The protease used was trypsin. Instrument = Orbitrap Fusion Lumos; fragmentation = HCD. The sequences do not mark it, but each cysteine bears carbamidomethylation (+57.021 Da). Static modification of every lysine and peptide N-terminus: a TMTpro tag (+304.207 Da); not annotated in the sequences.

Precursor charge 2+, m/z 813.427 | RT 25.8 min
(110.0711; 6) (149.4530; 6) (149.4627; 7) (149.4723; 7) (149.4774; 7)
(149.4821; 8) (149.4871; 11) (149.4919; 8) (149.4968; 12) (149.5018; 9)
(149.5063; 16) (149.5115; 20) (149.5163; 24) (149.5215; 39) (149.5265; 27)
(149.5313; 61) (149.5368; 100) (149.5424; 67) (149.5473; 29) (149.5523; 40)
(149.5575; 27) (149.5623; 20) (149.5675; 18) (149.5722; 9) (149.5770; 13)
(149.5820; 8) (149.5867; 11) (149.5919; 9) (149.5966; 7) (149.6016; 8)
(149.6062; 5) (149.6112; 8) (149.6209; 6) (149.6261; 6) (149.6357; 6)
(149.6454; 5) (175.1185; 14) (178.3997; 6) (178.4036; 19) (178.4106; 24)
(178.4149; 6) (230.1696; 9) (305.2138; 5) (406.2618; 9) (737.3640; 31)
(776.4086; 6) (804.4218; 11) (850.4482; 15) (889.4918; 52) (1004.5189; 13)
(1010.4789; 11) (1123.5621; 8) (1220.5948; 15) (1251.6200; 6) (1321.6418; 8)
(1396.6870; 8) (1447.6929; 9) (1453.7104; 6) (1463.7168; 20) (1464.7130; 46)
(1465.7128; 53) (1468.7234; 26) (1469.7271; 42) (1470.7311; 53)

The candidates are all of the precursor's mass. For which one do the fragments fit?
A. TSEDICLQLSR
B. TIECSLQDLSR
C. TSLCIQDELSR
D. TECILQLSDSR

Answer: A
b and y ion matches: 11 for A, 4 for B, 4 for C and 3 for D.

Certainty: 99%
Ions assigned:
175.1185  y_1
776.4086  y_6
889.4918  y_7
1004.5189  y_8
1220.5948  y_10
406.2618  b_1
737.3640  b_4
850.4482  b_5
1010.4789  b_6
1123.5621  b_7
1251.6200  b_8
804.4218  precursor-H2O^2
305.2138  intact tag